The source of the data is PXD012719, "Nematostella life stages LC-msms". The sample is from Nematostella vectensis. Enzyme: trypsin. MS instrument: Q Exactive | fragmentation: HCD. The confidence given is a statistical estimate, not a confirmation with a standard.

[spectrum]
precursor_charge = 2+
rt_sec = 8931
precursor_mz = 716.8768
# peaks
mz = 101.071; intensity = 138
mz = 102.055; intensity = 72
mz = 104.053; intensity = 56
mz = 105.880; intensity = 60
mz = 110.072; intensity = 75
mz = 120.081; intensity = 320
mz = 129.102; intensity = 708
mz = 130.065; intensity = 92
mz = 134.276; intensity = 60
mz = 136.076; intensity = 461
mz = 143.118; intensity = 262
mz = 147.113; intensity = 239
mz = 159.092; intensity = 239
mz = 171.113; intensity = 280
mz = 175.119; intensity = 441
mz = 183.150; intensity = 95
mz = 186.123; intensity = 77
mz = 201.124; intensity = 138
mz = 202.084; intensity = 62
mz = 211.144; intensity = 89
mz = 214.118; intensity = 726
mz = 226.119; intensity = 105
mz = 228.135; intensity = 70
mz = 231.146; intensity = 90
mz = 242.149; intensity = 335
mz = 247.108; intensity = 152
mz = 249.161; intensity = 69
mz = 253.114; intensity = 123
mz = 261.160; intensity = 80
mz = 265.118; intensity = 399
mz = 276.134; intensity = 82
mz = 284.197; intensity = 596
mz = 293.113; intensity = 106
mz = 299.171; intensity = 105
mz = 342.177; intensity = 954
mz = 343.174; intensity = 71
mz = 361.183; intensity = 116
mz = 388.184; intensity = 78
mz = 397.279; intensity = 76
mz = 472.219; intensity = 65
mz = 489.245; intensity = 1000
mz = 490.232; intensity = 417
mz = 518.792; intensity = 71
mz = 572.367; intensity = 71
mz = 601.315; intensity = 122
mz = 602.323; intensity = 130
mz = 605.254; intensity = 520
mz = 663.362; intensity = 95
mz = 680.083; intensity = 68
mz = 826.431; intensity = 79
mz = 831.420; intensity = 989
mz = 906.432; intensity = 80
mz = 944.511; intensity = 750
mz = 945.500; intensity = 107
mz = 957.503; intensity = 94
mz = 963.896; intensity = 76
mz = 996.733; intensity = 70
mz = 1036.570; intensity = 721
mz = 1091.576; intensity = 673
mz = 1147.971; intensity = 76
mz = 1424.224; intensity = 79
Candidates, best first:
1. (carb)-GLQFLILDEADR - 90%
Modifications: carbamylation on the N-terminus
Monoisotopic mass: 1431.7358 Da
Intensity explained: 52%
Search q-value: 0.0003
Precursor neutral mass: 1431.739 Da
Peak assignments: y1 at 175.119; y3 at 361.183; y5 at 605.254; y7 at 831.420; y8 at 944.511; y9 at 1091.576; b2 at 214.118; b3 at 342.177; b4 at 489.245; b5 at 602.323; y3-H2O at 343.174; y10-H2O 2+ at 601.315; b4-NH3 at 472.219; a2 at 186.123; internal LQ at 242.149; internal FL at 261.160; internal QF at 276.134; imm. Q at 101.071; imm. E at 102.055; imm. F at 120.081